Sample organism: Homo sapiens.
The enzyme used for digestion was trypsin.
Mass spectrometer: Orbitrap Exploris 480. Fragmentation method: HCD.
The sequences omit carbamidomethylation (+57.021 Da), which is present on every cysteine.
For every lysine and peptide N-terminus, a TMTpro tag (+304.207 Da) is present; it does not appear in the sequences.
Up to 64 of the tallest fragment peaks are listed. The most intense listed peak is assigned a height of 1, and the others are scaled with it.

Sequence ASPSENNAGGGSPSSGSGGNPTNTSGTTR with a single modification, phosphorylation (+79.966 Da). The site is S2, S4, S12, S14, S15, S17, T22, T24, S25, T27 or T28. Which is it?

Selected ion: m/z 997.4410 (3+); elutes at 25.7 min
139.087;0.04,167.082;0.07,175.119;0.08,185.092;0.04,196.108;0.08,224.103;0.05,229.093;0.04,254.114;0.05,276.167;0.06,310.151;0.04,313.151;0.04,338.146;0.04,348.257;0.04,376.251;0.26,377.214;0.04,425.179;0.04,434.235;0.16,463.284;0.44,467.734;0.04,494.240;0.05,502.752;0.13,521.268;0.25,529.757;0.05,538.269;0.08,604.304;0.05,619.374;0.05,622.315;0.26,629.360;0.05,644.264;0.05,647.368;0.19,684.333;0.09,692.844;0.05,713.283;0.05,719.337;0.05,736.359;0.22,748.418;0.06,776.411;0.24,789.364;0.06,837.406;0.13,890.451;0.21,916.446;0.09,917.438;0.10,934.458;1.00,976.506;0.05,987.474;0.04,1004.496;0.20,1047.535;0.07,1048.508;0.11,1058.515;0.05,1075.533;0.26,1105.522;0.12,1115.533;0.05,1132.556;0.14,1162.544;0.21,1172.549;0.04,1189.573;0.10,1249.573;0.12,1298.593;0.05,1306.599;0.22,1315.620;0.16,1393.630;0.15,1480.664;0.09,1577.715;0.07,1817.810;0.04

There is a fit between y17²⁺ at 789.364, y16 at 1480.664 and y17 at 1577.715 and S12, and none between y17²⁺ at 789.364, y16 at 1480.664 and y17 at 1577.715 and S14. Judged by y15 at 1393.630, y16 at 1480.664 and y17 at 1577.715, the fit is to S12 and not to S15. The evidence from y13 at 1249.573, y14 at 1306.599 and y15 at 1393.630 fits S12 and not S17. The site is S12, and the peptide is written ASPSENNAGGGS[Phospho]PSSGSGGNPTNTSGTTR.

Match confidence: 99%
Peak identities: 167.082 int SP-H2O; 175.119 y1; 185.092 int SP; 229.093 int NN; 276.167 y2; 313.151 int NPT; 348.257 a1; 376.251 b1; 377.214 y3; 434.235 y4; 463.284 b2; 467.734 y9²⁺; 521.268 y5; 604.304 y6-H2O; 619.374 a4; 622.315 y6; 629.360 b4-H2O; 647.368 b4; 719.337 y7-NH3; 736.359 y7; 748.418 a5; 776.411 b5; 789.364 y17²⁺; 837.406 y8; 890.451 b6; 916.446 y9-H2O; 917.438 y9-NH3; 934.458 y9; 976.506 a7; 987.474 b7-NH3; 1004.496 b7; 1047.535 a8; 1048.508 y10; 1058.515 b8-NH3; 1075.533 b8; 1105.522 y11; 1115.533 b9-NH3; 1132.556 b9; 1162.544 y12; 1172.549 b10-NH3; 1189.573 b10; 1249.573 y13; 1306.599 y14; 1315.620 b12-H3PO4; 1393.630 y15; 1480.664 y16; 1577.715 y17; 1817.810 y21-H3PO4